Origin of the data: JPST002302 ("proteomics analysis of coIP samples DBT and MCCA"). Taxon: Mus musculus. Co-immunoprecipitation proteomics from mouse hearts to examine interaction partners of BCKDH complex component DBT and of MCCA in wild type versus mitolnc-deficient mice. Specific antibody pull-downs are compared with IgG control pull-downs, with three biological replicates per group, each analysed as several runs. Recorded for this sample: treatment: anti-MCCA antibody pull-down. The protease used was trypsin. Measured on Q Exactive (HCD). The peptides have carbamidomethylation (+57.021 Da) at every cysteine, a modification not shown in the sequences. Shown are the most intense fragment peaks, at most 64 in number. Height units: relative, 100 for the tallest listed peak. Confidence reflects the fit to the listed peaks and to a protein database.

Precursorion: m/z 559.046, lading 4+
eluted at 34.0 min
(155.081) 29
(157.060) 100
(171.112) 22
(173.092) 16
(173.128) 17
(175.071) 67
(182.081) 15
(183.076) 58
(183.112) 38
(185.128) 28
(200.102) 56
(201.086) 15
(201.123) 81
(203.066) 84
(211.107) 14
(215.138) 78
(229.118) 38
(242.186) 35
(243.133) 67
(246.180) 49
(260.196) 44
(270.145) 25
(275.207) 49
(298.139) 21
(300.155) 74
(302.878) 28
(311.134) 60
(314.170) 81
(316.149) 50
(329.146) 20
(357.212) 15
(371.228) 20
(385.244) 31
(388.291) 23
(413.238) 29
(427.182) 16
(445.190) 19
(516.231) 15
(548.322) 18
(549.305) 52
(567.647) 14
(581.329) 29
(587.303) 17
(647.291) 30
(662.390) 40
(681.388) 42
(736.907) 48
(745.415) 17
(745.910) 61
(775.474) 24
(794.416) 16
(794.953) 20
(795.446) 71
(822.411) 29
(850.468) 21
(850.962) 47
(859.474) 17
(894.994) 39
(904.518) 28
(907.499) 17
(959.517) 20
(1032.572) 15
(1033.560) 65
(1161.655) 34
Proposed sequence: unidentified